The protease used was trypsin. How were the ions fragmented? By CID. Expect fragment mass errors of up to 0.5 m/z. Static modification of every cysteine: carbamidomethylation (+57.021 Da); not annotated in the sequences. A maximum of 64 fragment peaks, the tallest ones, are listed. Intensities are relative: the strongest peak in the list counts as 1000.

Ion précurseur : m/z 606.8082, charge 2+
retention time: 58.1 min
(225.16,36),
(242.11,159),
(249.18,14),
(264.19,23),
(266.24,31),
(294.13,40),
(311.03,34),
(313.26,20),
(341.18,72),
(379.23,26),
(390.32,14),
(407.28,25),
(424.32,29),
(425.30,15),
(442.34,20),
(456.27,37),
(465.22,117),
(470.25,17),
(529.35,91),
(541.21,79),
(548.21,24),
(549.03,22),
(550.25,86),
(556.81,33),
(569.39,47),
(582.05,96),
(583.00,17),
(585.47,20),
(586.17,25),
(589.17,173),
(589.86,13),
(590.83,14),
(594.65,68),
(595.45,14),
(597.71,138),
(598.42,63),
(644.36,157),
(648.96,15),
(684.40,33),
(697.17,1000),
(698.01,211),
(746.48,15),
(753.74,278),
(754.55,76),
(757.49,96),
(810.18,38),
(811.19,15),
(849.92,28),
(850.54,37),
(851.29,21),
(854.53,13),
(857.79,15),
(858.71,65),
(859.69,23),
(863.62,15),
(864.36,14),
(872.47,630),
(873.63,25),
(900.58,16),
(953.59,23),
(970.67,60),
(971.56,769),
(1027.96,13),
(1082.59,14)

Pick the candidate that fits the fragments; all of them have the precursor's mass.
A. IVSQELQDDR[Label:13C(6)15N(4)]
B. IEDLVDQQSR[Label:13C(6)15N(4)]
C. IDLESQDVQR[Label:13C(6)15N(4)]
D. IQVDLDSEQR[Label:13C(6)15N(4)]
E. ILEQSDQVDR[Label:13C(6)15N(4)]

The peptide is IQVDLDSEQR[Label:13C(6)15N(4)] (D).

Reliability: secure, 99%
Marked peaks: b2-NH3 225.16, b2 242.11, b3 341.18, y6 2+ 379.23, y3-H2O 424.32, y3 442.34, b4 456.27, y4 529.35, y9 2+ 550.25, b5 569.39, precursor-H2O 2+ 597.71, y5 644.36, b6 684.40, y6 757.49, y7 872.47, y7 M+1 873.63, y8-H2O 953.59, y8 971.56